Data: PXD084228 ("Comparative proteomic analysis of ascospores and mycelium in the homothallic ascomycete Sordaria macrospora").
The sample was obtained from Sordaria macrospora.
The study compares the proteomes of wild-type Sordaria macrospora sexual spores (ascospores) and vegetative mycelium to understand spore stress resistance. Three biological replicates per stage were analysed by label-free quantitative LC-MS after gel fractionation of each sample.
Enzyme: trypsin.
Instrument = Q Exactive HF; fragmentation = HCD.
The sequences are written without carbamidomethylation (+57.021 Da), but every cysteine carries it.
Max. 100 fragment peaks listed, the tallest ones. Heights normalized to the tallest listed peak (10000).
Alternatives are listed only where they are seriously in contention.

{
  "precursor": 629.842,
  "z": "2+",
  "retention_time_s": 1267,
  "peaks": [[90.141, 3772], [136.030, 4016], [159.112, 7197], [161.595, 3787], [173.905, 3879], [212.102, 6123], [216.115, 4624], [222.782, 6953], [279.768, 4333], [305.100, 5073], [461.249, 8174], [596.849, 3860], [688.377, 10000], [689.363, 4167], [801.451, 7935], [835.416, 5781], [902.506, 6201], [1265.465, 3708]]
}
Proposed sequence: LDQTIQVSAQR
Confidence: 90%
Other candidates: n/a
PTMs: none
Calculated mass: 1257.6677 Da
Share of listed intensity explained: 32%
Backbone bonds with an ion: 4 of 10
Marked peaks:
461.25 → y4
688.38 → y6
801.45 → y7
902.51 → y8